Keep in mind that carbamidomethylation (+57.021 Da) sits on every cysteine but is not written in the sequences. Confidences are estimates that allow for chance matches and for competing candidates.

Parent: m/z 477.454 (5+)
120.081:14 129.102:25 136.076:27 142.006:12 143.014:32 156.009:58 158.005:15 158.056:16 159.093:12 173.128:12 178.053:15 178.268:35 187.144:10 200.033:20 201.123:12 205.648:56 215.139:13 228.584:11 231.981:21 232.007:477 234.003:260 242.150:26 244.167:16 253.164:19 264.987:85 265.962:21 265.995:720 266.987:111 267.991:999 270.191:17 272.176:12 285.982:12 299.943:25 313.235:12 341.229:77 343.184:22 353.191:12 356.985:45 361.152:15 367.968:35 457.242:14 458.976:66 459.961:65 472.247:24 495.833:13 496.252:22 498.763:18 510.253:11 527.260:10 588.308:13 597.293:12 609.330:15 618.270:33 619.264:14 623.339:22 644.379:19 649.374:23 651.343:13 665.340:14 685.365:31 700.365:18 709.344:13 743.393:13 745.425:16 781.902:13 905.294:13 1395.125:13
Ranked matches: {"LRAPPNATLEHFYQTSGKQPK": "90%"}
Elemental formula: C107H167N31O31; Share of listed intensity explained: 8%; Backbone bonds with an ion: 7 of 20; Source protein: Ceramide synthase 2 (Cers2, Q924Z4); Residues: 76-96; Organism: Mus musculus; Neutral mass: 2382.234 Da
Ion assignments:
244.167 → y2 +PK
644.379 → y6
745.425 → y7 +T
781.902 → y13^2
270.191 → b2 +LR
341.229 → b3 +A
649.374 → b6 +PPN
129.102 → y1-H2O
242.150 → y4-NH3^2
510.253 → y9-NH3^2
253.164 → b2-NH3
313.235 → a3
120.081 → imm. F
136.076 → imm. Y

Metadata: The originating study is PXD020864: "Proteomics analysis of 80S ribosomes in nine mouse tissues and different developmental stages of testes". Material from Mus musculus was analysed. The sample: material: liver; time: adult; extract: 80S ribosome (monosome) proteins. Digestion was done with trypsin. Spectra were acquired by HCD fragmentation; the instrument was Orbitrap Fusion Lumos.